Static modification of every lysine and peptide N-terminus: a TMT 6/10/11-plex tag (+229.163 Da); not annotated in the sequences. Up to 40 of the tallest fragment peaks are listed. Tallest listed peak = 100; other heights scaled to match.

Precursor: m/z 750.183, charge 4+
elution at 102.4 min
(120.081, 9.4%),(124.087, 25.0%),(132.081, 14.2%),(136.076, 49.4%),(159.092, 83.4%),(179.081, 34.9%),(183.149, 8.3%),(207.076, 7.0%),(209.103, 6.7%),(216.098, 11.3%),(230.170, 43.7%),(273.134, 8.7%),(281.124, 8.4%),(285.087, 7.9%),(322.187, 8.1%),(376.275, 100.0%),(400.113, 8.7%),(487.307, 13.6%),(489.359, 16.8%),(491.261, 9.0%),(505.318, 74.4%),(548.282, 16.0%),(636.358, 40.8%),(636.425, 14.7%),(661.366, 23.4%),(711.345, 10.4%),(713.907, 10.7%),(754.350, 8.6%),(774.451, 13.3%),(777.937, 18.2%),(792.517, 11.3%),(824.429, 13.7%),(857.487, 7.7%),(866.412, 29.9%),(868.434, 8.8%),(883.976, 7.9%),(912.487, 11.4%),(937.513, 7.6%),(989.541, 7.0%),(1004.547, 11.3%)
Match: YNTYGGALKQPDGIAVVGVFLK (90%)
PTMs: only the fixed ones
Calculated mass: 2996.7308 Da
Intensity explained: 37%
Bond coverage: 9 of 21
Neutral mass: 2996.703 Da
Ions assigned: 120.08 (imm F), 136.08 (imm Y), 230.17 (intact tag), 376.28 (y(1)), 489.36 (y(2)), 636.43 (y(3)), 713.91 (b(9)^2), 777.94 (b(10)^2), 792.52 (y(5)), 883.98 (b(12)^2), 912.49 (b(13)^2), 1004.55 (b(15)^2)

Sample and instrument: The sample analysed here came from Equus caballus. The study asks which muscle proteins and pathways underlie susceptibility to recurrent exertional rhabdomyolysis in Thoroughbred racehorses. Gluteus medius biopsies from race-trained mares taken after exercise were compared between healthy controls and RER-susceptible horses (between episodes) by TMT-labelled quantitative proteomics; dantrolene-treated susceptible horses were studied by RNA-seq. The single deposited run is a merged TMT11 multiplex containing all samples. Experimental condition: strain: Thoroughbred; material: gluteus medius muscle; mixed groups: 5 RER-susceptible and 5 control horses in one TMT11 multiplex. Digestion enzyme: trypsin. Acquired on Q Exactive HF.